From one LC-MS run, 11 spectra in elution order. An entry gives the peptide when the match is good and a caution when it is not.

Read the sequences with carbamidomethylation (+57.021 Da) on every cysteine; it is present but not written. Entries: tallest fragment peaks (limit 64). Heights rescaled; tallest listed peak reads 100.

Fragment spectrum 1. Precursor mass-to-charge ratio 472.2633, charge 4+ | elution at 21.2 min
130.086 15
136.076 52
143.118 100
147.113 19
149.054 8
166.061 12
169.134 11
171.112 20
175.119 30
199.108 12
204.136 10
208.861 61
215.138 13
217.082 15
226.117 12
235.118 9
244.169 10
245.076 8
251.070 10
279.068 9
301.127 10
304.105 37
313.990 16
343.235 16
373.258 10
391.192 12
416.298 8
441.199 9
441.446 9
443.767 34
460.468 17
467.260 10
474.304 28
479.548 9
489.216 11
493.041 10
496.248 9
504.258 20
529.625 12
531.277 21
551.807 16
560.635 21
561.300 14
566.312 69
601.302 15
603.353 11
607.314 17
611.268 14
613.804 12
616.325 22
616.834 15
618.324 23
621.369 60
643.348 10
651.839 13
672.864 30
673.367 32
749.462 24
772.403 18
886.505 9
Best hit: GLQNKIESEHKFTVVR isolated at M+1, probability 98%
Matched peaks:
143.118 a_2
171.112 b_2
175.119 y_1
373.258 y_3
443.767 y_7(2+)
474.304 y_4
529.625 y_13(3+)
551.807 y_9(2+)
603.353 y_5-H2O
607.314 y_10-H2O(2+)
616.325 y_10(2+)
621.369 y_5
672.864 y_11(2+)
673.367 y_11(2+)+i
749.462 y_6

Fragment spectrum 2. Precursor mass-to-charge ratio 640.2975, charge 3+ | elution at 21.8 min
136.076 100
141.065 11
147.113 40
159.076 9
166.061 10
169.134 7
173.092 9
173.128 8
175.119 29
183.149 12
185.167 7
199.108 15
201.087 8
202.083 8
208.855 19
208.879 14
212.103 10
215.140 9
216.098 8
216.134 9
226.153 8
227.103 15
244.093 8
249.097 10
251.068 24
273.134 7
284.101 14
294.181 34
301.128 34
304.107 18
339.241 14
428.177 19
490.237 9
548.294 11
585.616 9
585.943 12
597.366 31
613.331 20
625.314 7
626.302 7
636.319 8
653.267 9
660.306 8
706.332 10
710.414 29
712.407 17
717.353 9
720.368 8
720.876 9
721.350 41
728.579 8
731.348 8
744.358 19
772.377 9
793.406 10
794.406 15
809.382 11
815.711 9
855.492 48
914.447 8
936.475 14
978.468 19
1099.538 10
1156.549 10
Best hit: YHADQFGYSKPNTDFK isolated at M+1, probability 90%
Matched peaks:
136.076 Imm-Y
147.113 y_1
273.134 a_2
294.181 y_2
301.128 b_2
428.177 internal-PNTD
721.350 y_6
809.382 y_14(2+)
936.475 y_8
1099.538 y_9
1156.549 y_10

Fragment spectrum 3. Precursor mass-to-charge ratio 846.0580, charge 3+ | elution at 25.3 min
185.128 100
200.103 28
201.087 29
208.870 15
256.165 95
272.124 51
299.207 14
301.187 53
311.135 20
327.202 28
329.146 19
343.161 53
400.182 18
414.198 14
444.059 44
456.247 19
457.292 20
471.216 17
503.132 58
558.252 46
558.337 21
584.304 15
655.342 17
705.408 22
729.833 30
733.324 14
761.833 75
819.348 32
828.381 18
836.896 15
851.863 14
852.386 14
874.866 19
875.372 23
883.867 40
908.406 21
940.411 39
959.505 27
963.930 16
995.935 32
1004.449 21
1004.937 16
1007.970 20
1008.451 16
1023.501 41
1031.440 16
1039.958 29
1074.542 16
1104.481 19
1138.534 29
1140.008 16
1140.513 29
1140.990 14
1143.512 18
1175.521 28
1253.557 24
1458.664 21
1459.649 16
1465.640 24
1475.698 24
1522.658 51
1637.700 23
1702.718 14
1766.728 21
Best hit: AIASEAQIEDGPDDDGNMFTRPGK isolated at M+2, probability 90%
Matched peaks:
185.128 b_2
256.165 b_3
301.187 y_3
457.292 y_4
558.337 y_5
705.408 y_6
1140.008 y_21(2+)
1140.513 y_21(2+)+i
1175.521 y_22(2+)

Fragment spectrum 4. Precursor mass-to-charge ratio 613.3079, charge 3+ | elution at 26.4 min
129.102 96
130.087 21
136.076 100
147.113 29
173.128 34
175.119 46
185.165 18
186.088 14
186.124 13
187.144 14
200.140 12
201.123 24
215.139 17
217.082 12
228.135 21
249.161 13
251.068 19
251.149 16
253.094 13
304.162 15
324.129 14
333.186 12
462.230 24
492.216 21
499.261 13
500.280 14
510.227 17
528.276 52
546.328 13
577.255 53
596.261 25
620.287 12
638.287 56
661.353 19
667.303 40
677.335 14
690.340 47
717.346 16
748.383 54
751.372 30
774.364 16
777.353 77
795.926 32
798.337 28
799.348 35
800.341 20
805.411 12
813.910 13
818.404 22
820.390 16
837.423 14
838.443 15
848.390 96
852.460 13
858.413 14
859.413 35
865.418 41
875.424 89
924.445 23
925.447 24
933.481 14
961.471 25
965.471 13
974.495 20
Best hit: LRNDYDALQSDLNATK isolated at M+1, probability 98%
Matched peaks:
129.102 y_1-H2O
130.087 y_1-NH3
136.076 Imm-Y
147.113 y_1
499.261 b_4
546.328 y_5
661.353 y_6
748.383 y_7
777.353 b_6
820.390 a_7
848.390 b_7
859.413 y_8-NH3
933.481 a_8
961.471 b_8

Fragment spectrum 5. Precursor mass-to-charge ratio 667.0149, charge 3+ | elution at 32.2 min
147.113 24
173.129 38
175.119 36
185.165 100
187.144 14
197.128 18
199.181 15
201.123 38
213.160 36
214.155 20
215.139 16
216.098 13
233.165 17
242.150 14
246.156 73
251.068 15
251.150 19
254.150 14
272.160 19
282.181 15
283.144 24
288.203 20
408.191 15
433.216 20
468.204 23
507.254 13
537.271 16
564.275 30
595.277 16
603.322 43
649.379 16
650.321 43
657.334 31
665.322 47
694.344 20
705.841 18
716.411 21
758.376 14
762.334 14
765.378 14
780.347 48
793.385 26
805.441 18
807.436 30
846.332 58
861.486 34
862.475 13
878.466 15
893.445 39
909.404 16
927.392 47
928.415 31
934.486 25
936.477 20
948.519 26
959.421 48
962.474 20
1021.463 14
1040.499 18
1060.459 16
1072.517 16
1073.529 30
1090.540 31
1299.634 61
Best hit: LVSLASQPEHESFVLDAR isolated at M+1, probability 90%
Matched peaks:
175.119 y_1
185.165 a_2
213.160 b_2
246.156 y_2
254.150 internal-SLA-H2O
272.160 internal-SLA
282.181 b_3-H2O
537.271 y_9(2+)
650.321 y_11(2+)
705.841 y_12-NH3(2+)
793.385 y_14(2+)
807.436 y_7
893.445 y_16(2+)
936.477 y_8
1073.529 y_9
1299.634 y_11

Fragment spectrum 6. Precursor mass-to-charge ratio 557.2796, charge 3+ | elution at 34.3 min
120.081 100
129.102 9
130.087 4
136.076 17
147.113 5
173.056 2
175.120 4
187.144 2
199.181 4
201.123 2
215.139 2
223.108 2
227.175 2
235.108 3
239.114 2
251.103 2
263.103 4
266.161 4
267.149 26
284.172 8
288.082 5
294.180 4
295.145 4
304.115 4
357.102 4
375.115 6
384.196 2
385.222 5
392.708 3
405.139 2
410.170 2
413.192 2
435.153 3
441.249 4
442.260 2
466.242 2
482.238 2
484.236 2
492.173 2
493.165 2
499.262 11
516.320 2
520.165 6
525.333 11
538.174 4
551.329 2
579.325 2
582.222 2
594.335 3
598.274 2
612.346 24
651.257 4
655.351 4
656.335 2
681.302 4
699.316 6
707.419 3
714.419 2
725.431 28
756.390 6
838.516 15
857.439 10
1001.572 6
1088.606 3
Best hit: FQHANTLTTVDFFK isolated at M+1, probability 90%
Matched peaks:
120.081 Imm-F
129.102 y_1-H2O
130.087 y_1-NH3
147.113 y_1
294.180 y_2
410.170 internal-DFF
413.192 b_3
441.249 y_3
484.236 b_4
598.274 b_5
655.351 y_5
681.302 b_6-H2O
699.316 b_6
756.390 y_6
857.439 y_7

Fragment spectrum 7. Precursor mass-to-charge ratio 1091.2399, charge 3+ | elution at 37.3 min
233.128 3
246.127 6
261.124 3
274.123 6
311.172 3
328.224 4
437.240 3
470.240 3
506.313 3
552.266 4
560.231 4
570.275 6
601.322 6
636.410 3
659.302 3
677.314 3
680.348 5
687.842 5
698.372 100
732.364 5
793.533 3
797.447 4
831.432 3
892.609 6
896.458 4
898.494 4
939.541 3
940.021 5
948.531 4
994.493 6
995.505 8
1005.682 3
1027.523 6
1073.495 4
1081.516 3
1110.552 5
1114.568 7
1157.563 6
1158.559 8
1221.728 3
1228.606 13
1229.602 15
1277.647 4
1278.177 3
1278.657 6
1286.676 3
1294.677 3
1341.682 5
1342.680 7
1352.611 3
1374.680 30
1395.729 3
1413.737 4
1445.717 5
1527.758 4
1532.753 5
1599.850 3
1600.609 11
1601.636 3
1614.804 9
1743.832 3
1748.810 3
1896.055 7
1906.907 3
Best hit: KKPNVLLVLTDGATASESAPYSETVPPLEDK isolated at M+2, probability 90%
Matched peaks:
233.128 internal-PY-CO
261.124 internal-PY
311.172 internal-PNV
437.240 internal-PPLE
552.266 internal-PPLED
601.322 y_5
636.410 internal-PNVLLV
677.314 internal-PYSETV
687.842 y_12(2+)
698.372 y_6
793.533 b_7
797.447 y_7
892.609 b_8
898.494 y_8
940.021 b_19-NH3(2+)
948.531 b_19(2+)
1005.682 b_9
1027.523 y_9
1073.495 y_21-H2O(2+)
1114.568 y_10
1277.647 y_11
1278.177 b_25-NH3(2+)
1278.657 y_11+i
1286.676 b_25(2+)
1374.680 y_12
1445.717 y_13
1532.753 y_14
1748.810 y_16
1896.055 b_19

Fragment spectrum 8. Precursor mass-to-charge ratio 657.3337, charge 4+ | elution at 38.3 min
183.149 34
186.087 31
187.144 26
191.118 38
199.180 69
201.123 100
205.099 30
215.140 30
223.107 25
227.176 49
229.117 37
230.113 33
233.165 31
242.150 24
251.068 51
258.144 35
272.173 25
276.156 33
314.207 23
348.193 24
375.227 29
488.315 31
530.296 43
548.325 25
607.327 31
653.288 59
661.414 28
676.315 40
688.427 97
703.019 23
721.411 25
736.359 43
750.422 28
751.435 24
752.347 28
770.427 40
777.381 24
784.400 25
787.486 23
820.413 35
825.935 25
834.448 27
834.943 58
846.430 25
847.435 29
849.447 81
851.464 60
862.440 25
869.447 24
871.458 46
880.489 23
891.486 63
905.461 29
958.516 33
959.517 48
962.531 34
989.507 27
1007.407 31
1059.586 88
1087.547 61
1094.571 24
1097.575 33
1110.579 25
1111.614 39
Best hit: VTHDEAVNEFHKAEETVSLLVEK isolated at M+2, probability 45%; else VTHDEAVN[Deamidated]EFHKAEETVSLLVEK isolated at M+1, probability 45%
The 1 Da shift has two readings: isotope or deamidation.
Matched peaks (top candidate):
201.123 b_2
258.144 y_2-H2O
276.156 y_2
314.207 internal-SLL
375.227 y_3
488.315 y_4
653.288 b_6
688.427 y_6
752.347 b_7
787.486 y_7
871.458 y_15-NH3(2+)

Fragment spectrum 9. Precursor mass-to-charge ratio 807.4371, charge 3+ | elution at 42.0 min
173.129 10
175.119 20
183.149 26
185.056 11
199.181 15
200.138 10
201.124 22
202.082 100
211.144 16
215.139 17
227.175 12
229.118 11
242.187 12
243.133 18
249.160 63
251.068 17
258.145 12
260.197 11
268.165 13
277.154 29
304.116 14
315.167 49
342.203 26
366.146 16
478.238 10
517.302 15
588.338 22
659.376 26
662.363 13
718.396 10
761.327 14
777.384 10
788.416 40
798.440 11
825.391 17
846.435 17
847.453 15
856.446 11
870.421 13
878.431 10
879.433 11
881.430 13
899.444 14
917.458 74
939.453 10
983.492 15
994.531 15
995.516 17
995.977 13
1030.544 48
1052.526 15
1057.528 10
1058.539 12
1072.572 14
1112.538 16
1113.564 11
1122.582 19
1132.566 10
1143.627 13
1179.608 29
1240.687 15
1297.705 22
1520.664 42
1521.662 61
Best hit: YLAEKLEFQGPLLEEAAEQIK isolated at M+1, probability 99%
Matched peaks:
242.187 y_2-H2O
249.160 a_2
260.197 y_2
268.165 internal-GPL
277.154 b_2
517.302 y_4
588.338 y_5
659.376 y_6
788.416 y_7
847.453 b_7
899.444 y_8-H2O
917.458 y_8
994.531 b_8
1030.544 y_9
1122.582 b_9
1143.627 y_10
1179.608 b_10
1240.687 y_11
1297.705 y_12

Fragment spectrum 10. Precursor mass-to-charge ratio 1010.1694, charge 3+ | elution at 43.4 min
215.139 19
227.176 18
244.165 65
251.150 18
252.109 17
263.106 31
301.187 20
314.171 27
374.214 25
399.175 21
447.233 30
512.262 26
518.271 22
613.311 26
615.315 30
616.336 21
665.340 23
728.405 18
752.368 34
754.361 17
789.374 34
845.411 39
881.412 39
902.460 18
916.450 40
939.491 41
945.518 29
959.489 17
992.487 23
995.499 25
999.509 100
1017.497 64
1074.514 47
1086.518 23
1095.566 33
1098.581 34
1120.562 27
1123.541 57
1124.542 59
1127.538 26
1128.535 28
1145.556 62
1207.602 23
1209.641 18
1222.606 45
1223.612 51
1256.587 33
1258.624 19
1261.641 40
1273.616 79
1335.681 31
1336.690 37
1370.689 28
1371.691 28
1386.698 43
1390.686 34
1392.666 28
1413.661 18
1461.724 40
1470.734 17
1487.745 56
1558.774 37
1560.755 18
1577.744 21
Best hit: GHGFITPDDGGKDIFVHISDIEGEFVPK isolated at M+2, probability 75%
Matched peaks:
244.165 y_2
252.109 b_3
399.175 b_4
512.262 b_5
613.311 b_6
1120.562 y_10
1207.602 y_22(2+)
1370.689 y_12
1371.691 y_12+i
1392.666 b_14-H2O

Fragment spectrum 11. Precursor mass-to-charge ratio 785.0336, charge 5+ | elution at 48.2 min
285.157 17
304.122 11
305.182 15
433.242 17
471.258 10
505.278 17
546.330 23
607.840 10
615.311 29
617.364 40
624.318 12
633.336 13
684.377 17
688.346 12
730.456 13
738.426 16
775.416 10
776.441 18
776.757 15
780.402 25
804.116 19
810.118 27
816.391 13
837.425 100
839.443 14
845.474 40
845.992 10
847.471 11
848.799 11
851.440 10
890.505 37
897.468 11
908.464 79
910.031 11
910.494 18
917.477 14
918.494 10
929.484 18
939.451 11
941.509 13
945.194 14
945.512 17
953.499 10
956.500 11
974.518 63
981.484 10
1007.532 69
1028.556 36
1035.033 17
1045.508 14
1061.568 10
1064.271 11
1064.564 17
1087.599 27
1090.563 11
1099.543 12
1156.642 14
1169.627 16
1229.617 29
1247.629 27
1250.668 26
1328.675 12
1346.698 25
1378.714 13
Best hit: RM[Oxidation]GLVDQLVKPLGPGLKPPAENTLQYLEDIAIQSAK isolated at M+2, probability 85%; else RM[Oxidation]GLVDQLVKPLGPGLKPPAEN[Deamidated]TLQYLEDIAIQSAK isolated at M+1, probability 10%
The 1 Da shift has two readings: isotope or deamidation.
Matched peaks (top candidate):
305.182 y_3
433.242 y_4
546.330 y_5
617.364 y_6
688.346 b_6
730.456 y_7
738.426 b_21(3+)
776.441 b_22(3+)
810.118 b_23(3+)
816.391 b_7
845.474 y_8
845.992 b_16(2+)
890.505 b_25(3+)
910.031 b_17(2+)
929.484 b_8
956.500 y_9-H2O
974.518 y_9
1028.556 b_9
1087.599 y_10
1156.642 b_10
1250.668 y_11
1378.714 y_12

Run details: The biological material was derived from Pocillopora acuta. Sample conditions: material: whole larvae (pool of 10); time: planula larva. The digest was prepared with trypsin. The instrument in this experiment was Q Exactive HF; ions were fragmented by HCD.